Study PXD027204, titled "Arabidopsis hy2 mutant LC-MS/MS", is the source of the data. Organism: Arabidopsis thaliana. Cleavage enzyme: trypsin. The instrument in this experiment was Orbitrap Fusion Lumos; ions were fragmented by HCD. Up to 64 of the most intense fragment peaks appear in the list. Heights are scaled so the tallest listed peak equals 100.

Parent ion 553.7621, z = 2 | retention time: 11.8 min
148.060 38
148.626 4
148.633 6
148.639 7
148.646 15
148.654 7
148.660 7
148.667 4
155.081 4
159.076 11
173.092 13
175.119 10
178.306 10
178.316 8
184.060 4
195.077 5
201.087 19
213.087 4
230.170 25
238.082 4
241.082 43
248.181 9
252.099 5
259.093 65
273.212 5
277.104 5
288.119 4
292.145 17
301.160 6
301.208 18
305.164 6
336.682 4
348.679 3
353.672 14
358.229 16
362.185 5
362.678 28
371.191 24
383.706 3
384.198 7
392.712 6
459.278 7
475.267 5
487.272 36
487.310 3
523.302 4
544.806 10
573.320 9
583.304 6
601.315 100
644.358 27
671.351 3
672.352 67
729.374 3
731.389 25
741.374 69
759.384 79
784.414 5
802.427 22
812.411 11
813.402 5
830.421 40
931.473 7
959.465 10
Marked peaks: {"y1 +E": 148.060, "y2 +E": 277.104, "b1 +(+229.16)-A": 301.208, "b2 +G": 358.229, "b3 +E": 487.272, "b4 +N": 601.315, "b5 +A": 672.352, "b6 +S": 759.384, "b7 +A": 830.421, "b8 +E": 959.465, "y2-H2O": 259.093, "b4-H2O": 583.304, "b6-H2O": 741.374, "b7-H2O": 812.411, "b7-NH3": 813.402, "a1": 273.212, "a3": 459.278, "a4": 573.320, "a5": 644.358, "a6": 731.389, "a7": 802.427, "a8": 931.473, "internal AS": 159.076, "internal AE-CO": 173.092, "internal AE": 201.087, "internal SAE": 288.119, "tag ion": 230.170}
Candidate: (+229.16)-AGENASAEE [0.99]
Formula: C41[13C]4H72N11[15N]O20
Theoretical neutral mass: 1105.5090 Da
Mass error: +0.6 ppm
Matched intensity: 70%
Bonds covered: 8 of 8
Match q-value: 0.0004
Source protein: Large ribosomal subunit protein eL29z (RPL29A, Q9M7X7)
Taxon: Arabidopsis thaliana
Order not fixed by the main ion series: none